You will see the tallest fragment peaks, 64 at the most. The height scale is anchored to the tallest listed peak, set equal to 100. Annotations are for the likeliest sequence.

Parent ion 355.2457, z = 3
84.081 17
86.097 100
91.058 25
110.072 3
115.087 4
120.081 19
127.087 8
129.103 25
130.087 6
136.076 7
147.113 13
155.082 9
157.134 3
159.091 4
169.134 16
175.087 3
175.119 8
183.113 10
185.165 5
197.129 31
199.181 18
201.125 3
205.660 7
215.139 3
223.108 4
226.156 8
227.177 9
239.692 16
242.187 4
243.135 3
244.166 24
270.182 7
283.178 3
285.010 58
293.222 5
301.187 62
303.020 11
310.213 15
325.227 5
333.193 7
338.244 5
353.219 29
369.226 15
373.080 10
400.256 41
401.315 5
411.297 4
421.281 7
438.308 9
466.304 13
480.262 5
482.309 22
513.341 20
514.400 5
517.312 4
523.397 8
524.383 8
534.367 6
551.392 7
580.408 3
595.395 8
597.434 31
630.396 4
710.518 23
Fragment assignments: imm K-NH3 = 84.081 | imm L/I = 86.097 | y1-H2O = 129.103 | y1-NH3 = 130.087 | y1 = 147.113 | y2-H2O = 226.156 | b2 = 242.187 | y2 = 244.166 | internal LVG = 270.182 | y3-H2O = 283.178 | y3 = 301.187 | internal PVI = 310.213 | internal KPV = 325.227 | y4 = 400.256 | b4-NH3 = 421.281 | b4 = 438.308 | y5 = 513.341 | a5 = 523.397 | b5-NH3 = 534.367 | b5 = 551.392
Plausible peptides:
- LKPVILVGPK, 99%
Chemical formula: C52H94N12O11
Error: -1.2 ppm
Backbone bonds with an ion: 7 of 9
Protein match: Pyruvate decarboxylase (SMACR_03633, A0A8S9A2M8)
Protein's organism: Sordaria macrospora
Precursor neutral mass: 1062.715 Da

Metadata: The biological material was derived from Sordaria macrospora. The sample: material: mycelium; medium: biomalt maize medium (BMM), liquid; time: 3 days growth; extract: anti-TagRFP-T pulldown, in-gel tryptic digest. Protease: trypsin. The instrument in this experiment was Q Exactive HF. Peaks come from MaxQuant's processed lists, in which most multiply charged fragments are given as 1+.